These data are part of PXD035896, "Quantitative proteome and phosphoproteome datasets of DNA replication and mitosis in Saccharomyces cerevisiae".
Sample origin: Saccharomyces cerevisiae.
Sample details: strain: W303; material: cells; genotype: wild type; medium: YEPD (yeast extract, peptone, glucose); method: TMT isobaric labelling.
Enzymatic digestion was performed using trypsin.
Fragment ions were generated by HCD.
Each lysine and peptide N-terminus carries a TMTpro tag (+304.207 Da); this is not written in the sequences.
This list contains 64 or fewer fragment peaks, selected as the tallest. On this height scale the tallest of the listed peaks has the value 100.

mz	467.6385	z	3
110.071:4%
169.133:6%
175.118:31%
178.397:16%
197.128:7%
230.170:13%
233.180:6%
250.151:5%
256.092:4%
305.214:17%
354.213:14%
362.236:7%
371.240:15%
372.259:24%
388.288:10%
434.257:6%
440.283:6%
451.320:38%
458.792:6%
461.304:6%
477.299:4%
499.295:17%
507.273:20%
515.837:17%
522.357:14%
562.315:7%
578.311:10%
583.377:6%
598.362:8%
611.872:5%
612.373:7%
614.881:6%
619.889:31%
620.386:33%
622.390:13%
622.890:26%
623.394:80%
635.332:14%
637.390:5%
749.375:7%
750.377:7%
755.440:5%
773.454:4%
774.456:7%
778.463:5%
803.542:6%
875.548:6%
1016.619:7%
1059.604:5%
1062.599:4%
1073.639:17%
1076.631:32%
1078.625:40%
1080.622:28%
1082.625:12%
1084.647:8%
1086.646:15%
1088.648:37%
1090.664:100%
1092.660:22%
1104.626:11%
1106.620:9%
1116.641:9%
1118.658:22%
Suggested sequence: GHVKPVR, high, 90%
PTMs: only the fixed ones; Formula: C51[13C]14H111N15[15N]4O14; Precursor mass error: +2.0 ppm; Bond coverage: 5 of 6; Measured neutral mass: 1399.894 Da; Residues whose order the peaks leave open: P5-V6
Peaks accounted for: 110.07 immonium H; 175.12 y(1)+; 250.15 b(2)++; 305.21 whole tag; 354.21 y(3)-NH3+; 362.24 b(1)+; 371.24 y(3)+; 499.30 b(2)+; 515.84 b(4)++; 598.36 b(3)+; 803.54 y(4)+